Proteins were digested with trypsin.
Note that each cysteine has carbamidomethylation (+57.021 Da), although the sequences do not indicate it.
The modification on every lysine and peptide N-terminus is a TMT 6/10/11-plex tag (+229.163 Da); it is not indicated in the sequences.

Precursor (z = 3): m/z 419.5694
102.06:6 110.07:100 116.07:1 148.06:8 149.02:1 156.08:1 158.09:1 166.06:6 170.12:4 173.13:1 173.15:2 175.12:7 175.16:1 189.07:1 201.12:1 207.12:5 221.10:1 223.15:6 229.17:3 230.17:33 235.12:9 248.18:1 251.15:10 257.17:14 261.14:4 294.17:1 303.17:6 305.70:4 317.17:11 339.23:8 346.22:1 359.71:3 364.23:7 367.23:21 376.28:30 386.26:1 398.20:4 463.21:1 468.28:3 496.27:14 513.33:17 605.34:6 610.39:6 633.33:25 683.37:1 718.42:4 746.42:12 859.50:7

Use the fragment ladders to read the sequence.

With a charge of 3+, the precursor at m/z 419.5694 amounts to 1255.686 Da as a neutral molecule.

y ladder, starting at 19.018 for water plus a proton, read from the C-terminus:
y1 148.06: +129.04 = E
y2 261.14: +113.08 = L/I
y3 398.20: +137.06 = H
From: last y ion; to: whole peptide (MH+); difference: 858.49 = a stretch that the mass alone does not identify

b-ion series, N-terminus onward, starting at 1.007 (a proton):
b1 367.23: +366.22 = H with the terminal +229.16
b2 496.27: +129.04 = E
b3 633.33: +137.06 = H
b4 746.42: +113.09 = L/I
b5 859.50: +113.08 = L/I
Step from the last b ion to MH+ less water: 379.18 = a stretch that the mass alone does not identify

The match is HEHIIHLE (calculated mass 1255.688 Da). The masses do not tell L from I, so that choice is not read from the ladders.

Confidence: 99%
Annotation:
110.07: H immonium
230.17: tag ion
633.33: b3
367.23: b1
496.27: b2
746.42: b4
317.17: b3++
251.15: int(HI)
148.06: y1
339.23: a1
859.50: b5
364.23: int(HII)
223.15: int(HI-CO)
605.34: a3
102.06: E immonium
398.20: y3
718.42: a4
261.14: y2
468.28: a2